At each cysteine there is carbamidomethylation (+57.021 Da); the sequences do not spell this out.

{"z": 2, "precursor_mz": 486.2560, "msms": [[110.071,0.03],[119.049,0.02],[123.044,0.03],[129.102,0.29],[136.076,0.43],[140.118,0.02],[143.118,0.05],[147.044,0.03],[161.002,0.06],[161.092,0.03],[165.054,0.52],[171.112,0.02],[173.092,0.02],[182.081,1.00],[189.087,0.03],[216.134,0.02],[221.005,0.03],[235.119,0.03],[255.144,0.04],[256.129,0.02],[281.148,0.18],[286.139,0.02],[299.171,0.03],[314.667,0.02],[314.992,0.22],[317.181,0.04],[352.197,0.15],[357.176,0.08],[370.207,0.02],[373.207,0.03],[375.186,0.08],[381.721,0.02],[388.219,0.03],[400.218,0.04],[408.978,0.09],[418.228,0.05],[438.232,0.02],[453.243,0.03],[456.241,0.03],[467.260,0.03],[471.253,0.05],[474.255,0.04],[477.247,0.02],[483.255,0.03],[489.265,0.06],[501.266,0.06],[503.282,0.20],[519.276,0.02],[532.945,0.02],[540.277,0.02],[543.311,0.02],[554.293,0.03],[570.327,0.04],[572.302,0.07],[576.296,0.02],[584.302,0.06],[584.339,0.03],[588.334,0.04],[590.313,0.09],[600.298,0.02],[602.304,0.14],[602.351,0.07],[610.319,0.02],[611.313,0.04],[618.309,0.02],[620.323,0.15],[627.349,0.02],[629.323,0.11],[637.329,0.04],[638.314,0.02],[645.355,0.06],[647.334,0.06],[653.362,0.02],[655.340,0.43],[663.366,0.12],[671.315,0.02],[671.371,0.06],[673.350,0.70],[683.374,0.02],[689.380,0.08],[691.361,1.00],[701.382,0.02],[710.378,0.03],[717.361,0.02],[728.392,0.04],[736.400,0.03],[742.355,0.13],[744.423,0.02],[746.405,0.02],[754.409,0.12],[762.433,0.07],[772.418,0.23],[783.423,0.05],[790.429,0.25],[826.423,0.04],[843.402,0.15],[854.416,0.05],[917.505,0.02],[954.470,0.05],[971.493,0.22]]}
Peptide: TSKTTTAVY
Reliability: 99%
Mods: none; Elemental formula: C42H70N10O16; Monoisotopic mass: 970.4971 Da; Precursor error: +0.3 ppm; Explained intensity: 49%; Bonds covered: 7 of 8; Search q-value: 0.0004; From protein: NACHT, LRR and PYD domains-containing protein 3 (NLRP3, Q96P20); Protein positions: 435-443
Marked peaks:
* 136.076 = imm Y
* 143.118 = int(AV-CO)
* 161.092 = a2
* 171.112 = int(AV)
* 173.092 = int(TA)
* 182.081 = y1
* 189.087 = b2
* 216.134 = int(SK)
* 281.148 = y2
* 299.171 = b3-H2O
* 317.181 = b3
* 373.207 = int(TTAV)
* 375.186 = int(TTTA)
* 400.218 = b4-H2O
* 418.228 = b4
* 477.247 = prec-H2O^2
* 501.266 = b5-H2O
* 519.276 = b5
* 620.323 = b6
* 663.366 = a7
* 673.350 = b7-H2O
* 691.361 = b7
* 762.433 = a8
* 772.418 = b8-H2O
* 783.423 = y7
* 790.429 = b8

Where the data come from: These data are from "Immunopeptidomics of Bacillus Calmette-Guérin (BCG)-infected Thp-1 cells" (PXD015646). Was there a digestion step? No, the peptides were measured without protease treatment. The measurements were made on Orbitrap Fusion Lumos.